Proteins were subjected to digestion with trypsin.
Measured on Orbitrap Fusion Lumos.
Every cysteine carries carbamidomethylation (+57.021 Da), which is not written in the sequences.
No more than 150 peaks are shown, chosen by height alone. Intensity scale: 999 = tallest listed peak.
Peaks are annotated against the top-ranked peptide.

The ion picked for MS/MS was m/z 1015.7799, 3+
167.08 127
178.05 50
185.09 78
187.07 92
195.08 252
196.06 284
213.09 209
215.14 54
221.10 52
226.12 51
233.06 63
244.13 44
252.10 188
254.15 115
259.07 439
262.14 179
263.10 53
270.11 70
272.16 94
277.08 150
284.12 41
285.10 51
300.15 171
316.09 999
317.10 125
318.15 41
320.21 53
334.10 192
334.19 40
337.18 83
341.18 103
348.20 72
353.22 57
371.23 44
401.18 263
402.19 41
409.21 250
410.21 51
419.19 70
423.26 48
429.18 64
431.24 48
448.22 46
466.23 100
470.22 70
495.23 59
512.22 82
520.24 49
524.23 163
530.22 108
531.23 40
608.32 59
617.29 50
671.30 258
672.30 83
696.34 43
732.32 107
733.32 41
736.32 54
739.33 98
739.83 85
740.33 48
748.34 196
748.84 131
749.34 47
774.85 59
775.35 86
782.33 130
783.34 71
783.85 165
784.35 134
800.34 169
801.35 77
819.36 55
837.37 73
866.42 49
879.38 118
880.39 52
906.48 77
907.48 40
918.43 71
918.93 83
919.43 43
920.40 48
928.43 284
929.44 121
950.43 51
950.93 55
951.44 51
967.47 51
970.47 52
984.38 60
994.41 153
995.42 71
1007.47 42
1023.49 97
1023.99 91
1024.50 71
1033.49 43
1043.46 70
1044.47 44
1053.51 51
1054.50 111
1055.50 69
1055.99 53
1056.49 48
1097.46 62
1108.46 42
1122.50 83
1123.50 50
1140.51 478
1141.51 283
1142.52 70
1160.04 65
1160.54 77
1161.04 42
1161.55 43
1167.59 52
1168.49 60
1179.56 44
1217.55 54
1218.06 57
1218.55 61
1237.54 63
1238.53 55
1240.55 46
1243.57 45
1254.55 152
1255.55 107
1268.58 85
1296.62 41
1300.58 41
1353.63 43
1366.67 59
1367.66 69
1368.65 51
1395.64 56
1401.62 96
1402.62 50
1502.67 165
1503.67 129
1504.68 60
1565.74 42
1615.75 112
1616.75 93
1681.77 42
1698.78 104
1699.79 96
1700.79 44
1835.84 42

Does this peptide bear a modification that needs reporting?
Yes, it has oxidation on M2 and oxidation on M13.

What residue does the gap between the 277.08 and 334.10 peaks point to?
A gap of 57.02 fits glycine (G), residue mass 57.02.

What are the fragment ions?
mz,ion
262.14,y2
409.21,y3
524.23,y4
671.30,y5
800.34,y6
928.43,y7
1043.46,y8
1140.51,y9
1254.55,y10
1401.62,y11
1502.67,y12
1615.75,y13
950.43,y15^2+
277.08,b2
334.10,b3
244.13,y2-H2O
782.33,y6-H2O
1122.50,y9-H2O
1237.54,y10-NH3
1698.78,y14-CH4SO
1835.84,y15-CH4SO
918.43,y15-CH4SO^2+
1240.55,y21-H2O^2+
213.09,b2-CH4SO
259.07,b2-H2O
270.11,b3-CH4SO
316.09,b3-H2O
429.18,b4-H2O
530.22,b5-H2O
215.14,int. LT
254.15,int. GLT-H2O
263.10,int. FD
272.16,int. GLT
284.12,int. GEP
285.10,int. HM[Oxidation]
318.15,int. M[Oxidation]GL
341.18,int. PDK
348.20,int. PLH
419.19,int. M[Oxidation]GLT
470.22,int. PDKE
495.23,int. PLHM[Oxidation]
520.24,int. DKEF
608.32,int. PLHM[Oxidation]I
617.29,int. PDKEF
732.32,int. PDKEFD
317.10,b3-H2O 13C
410.21,y3 13C
531.23,b5-H2O 13C
672.30,y5 13C
733.32,int. PDKEFD 13C
801.35,y6 13C
918.93,y15-CH4SO^2+ 13C
919.43,y15-CH4SO^2+ 13C2
929.44,y7 13C
950.93,y15^2+ 13C
951.44,y15^2+ 13C2
1044.47,y8 13C
1123.50,y9-H2O 13C
1141.51,y9 13C
1142.52,y9 13C2
1255.55,y10 13C
1402.62,y11 13C
1503.67,y12 13C
1504.68,y12 13C2
1616.75,y13 13C
1699.79,y14-CH4SO 13C
1700.79,y14-CH4SO 13C2

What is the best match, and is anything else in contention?
1. EM[Oxidation]GLTDSGEPLHM[Oxidation]ITFNPDKEFDFDK - very high
Probably co-isolated: EGLVLTNHHCGYNAIAELSTAEQNYLK (3+), giving b2 187.07, b3 300.15, y3 423.26, y9 1053.51, b11 1218.55